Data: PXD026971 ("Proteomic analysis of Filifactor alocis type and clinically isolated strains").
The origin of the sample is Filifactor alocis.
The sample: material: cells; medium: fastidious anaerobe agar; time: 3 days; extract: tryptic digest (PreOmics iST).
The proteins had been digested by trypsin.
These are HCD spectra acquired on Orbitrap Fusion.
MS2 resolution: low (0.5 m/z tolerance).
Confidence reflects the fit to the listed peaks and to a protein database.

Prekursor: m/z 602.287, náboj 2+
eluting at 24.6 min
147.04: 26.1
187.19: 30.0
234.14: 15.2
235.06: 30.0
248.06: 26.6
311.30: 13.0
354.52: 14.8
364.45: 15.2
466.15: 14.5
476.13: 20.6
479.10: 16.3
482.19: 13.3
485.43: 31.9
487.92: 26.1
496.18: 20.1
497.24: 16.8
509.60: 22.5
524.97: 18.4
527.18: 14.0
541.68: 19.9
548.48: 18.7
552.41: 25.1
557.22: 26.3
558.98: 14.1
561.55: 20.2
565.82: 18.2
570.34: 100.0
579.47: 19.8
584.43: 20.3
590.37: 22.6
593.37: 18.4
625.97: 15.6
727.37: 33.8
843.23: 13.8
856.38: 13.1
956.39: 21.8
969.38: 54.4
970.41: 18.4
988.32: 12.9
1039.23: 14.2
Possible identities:
- SM[+15.9949]IEHNDITK: 99%
PTMs: oxidation on M2
Calculated monoisotopic mass: 1202.5601 Da
Share of listed intensity explained: 38%
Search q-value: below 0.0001
Source protein: ATP synthase subunit alpha (atpA, D6GTQ8)
Location: 474-483
Organism: Filifactor alocis
Measured neutral mass: 1202.559 Da
Annotation: y1 at 147.04; b2 at 235.06; y2 at 248.06; y4 at 476.13; y8++ at 485.43; y9++ at 558.98; y5 at 590.37; parent-H2O++ at 593.37; y6 at 727.37; b7 at 843.23; y7 at 856.38; b8 at 956.39; y8 at 969.38; y8 isotope at 970.41